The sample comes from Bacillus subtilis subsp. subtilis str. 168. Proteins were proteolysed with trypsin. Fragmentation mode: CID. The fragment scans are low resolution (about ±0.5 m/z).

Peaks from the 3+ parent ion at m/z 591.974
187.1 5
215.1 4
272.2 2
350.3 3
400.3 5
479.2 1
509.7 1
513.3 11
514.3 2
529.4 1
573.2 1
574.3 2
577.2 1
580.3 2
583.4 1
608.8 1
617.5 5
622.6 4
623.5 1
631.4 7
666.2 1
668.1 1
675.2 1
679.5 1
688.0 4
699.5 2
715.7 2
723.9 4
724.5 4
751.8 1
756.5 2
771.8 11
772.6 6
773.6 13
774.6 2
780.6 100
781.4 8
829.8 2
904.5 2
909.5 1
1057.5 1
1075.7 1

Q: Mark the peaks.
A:
400.3: y3 +QPR
513.3: y4 +I
699.5: y5 +W
350.3: y5++
723.9: y12++
780.6: y13++ +I
215.1: b2 +TI
904.5: b8
631.4: b11++ +NGW
688.0: b12++ +I
187.1: a2
771.8: y13-H2O++ or y13-NH3++
514.3: y4 isotope

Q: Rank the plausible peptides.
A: TIIDKGFENGWIQPR (confidence 0.99)